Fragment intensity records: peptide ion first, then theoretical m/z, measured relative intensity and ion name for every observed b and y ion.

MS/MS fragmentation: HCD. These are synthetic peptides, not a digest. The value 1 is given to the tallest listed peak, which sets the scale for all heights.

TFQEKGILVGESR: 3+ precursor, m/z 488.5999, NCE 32
175.119 / 0.06 y1
249.123 / 0.11 b2
262.151 / 0.28 y2
274.145 / 0.04 y5^2
377.182 / 0.03 b3
391.194 / 0.06 y3
448.215 / 1.00 y4
479.788 / 0.05 y9^2
506.225 / 0.03 b4
544.309 / 0.01 y10^2
547.283 / 0.60 y5
608.338 / 0.05 y11^2
634.320 / 0.03 b5
660.367 / 0.30 y6
681.872 / 0.05 y12^2
691.341 / 0.13 b6
773.452 / 0.03 y7
804.425 / 0.20 b7
830.473 / 0.18 y8
917.509 / 0.10 b8
958.568 / 0.06 y9
1087.611 / 0.01 y10

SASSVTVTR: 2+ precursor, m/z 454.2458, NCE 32
159.076 / 0.26 b2
175.119 / 0.65 y1
246.108 / 0.10 b3
276.167 / 0.11 y2
333.140 / 0.06 b4
375.235 / 0.14 y3
476.283 / 1.00 y4
575.351 / 0.48 y5
662.383 / 0.87 y6
749.415 / 0.20 y7
820.452 / 0.08 y8

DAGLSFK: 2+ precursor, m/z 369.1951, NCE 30
147.113 / 0.40 y1
187.071 / 0.39 b2
244.093 / 0.09 b3
294.181 / 0.38 y2
381.213 / 0.58 y3
494.297 / 0.13 y4
551.319 / 1.00 y5
622.356 / 0.08 y6

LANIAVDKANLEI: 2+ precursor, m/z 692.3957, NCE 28
132.102 / 0.13 y1
185.128 / 0.21 b2
261.145 / 0.08 y2
299.171 / 1.00 b3
374.229 / 0.03 y3
412.255 / 0.27 b4
483.293 / 0.18 b5
505.785 / 0.09 b10^2
543.314 / 0.03 y10^2
562.327 / 0.06 b11^2
582.361 / 0.09 b6
600.335 / 0.01 y11^2
626.848 / 0.06 b12^2
687.404 / 0.06 y6
697.388 / 0.03 b7
802.430 / 0.21 y7
825.483 / 0.03 b8
896.520 / 0.06 b9
901.499 / 0.34 y8
972.536 / 0.66 y9
1010.563 / 0.17 b10
1085.620 / 0.10 y10
1123.647 / 0.14 b11
1199.663 / 0.06 y11
1252.690 / 0.05 b12
1270.700 / 0.02 y12

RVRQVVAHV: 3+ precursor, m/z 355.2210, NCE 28
118.086 / 0.09 y1
206.643 / 0.03 b3^2
255.145 / 0.07 y2
270.672 / 0.04 b4^2
320.206 / 0.05 b5^2
326.182 / 0.03 y3
369.740 / 0.27 b6^2
405.259 / 1.00 b7^2
412.278 / 0.02 b3
425.251 / 0.03 y4
454.277 / 0.01 y8^2
473.788 / 0.37 b8^2
524.319 / 0.02 y5
738.473 / 0.02 b6
809.510 / 0.08 b7

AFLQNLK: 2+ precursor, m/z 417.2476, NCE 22
147.113 / 0.04 y1
219.113 / 0.35 b2
260.197 / 0.02 y2
308.195 / 0.08 y5^2
332.197 / 0.03 b3
374.240 / 0.06 y3
381.729 / 0.16 y6^2
502.298 / 0.23 y4
615.382 / 1.00 y5
687.382 / 0.02 b6
762.451 / 0.08 y6